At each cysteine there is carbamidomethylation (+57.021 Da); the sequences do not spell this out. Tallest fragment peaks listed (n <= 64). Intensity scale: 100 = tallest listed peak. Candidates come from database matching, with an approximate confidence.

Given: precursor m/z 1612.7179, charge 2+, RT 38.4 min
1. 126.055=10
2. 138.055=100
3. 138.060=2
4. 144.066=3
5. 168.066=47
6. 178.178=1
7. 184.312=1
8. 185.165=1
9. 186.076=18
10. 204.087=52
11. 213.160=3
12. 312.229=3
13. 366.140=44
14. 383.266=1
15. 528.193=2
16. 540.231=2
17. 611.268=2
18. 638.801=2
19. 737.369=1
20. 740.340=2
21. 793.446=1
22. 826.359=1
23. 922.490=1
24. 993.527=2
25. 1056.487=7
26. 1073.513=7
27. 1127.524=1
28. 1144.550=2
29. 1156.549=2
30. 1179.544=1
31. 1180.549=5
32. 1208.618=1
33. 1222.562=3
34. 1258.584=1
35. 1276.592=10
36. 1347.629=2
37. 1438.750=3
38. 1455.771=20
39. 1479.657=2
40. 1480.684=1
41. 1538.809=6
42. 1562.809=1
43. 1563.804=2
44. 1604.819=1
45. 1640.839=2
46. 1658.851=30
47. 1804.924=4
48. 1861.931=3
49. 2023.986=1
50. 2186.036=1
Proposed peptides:
1) VLVAPPSEEAN[Glycan:HexNAc4Hex5Fuc1]TTK | fairly confident, 90%
Matched intensity: 85%
Protein: Excitatory amino acid transporter 2 (Slc1a2, P43006)
Protein positions: 195-208
Precursor neutral mass: 3223.421 Da
Matched peaks: 138.055 -> HexNAc fragment oxonium | 144.066 -> HexNAc fragment oxonium | 168.066 -> HexNAc-2H2O oxonium | 185.165 -> a2 | 186.076 -> HexNAc-H2O oxonium | 204.087 -> HexNAc oxonium | 213.160 -> b2 | 312.229 -> b3 | 366.140 -> HexHexNAc oxonium | 383.266 -> b4 | 528.193 -> Hex2HexNAc oxonium | 540.231 -> internal PPSEE | 611.268 -> internal PPSEEA | 793.446 -> b8 | 922.490 -> b9 | 993.527 -> b10 | 1056.487 -> y10-NH3 | 1073.513 -> y10 | 1127.524 -> y11-NH3 | 1144.550 -> y11 | 1208.618 -> b12 | 1455.771 -> Y0 | 1658.851 -> Y1 | 1804.924 -> Y1+Fuc | 1861.931 -> Y2 | 2023.986 -> Y3 | 2186.036 -> Y4

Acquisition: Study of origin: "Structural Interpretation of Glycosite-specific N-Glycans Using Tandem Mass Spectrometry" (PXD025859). Sample conditions: organism: Mus musculus; material: brain; treatment: sialidase. Protease: trypsin. Instrument: Orbitrap Fusion Lumos, HCD.